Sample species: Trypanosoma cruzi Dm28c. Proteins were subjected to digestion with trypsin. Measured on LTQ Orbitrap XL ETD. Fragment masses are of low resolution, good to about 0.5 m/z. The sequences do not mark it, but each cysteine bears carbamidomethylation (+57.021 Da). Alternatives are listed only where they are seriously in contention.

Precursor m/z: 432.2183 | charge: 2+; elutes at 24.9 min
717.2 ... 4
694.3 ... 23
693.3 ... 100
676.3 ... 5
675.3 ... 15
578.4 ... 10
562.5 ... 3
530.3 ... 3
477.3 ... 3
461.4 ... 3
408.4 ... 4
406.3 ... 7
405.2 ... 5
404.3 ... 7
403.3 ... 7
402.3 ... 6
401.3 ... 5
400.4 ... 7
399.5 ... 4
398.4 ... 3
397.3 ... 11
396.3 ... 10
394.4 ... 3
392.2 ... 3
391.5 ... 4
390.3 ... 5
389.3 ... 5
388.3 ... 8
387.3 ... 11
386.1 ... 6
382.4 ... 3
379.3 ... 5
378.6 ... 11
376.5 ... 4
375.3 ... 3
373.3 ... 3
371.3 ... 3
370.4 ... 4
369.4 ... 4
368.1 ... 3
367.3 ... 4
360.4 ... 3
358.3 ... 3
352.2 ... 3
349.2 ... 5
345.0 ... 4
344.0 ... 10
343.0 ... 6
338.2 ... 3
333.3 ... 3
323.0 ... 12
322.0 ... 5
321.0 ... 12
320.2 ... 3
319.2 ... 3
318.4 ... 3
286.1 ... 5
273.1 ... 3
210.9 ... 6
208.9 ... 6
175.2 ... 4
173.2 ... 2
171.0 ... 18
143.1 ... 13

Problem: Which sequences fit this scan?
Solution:
1) AVDTQMAK (prob. 0.99)

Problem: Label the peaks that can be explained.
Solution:
349.2  y3
578.4  y5
693.3  y6
171.0  b2
286.1  b3
387.3  b4
717.2  b7
675.3  y6-H2O
143.1  a2
694.3  y6 iso1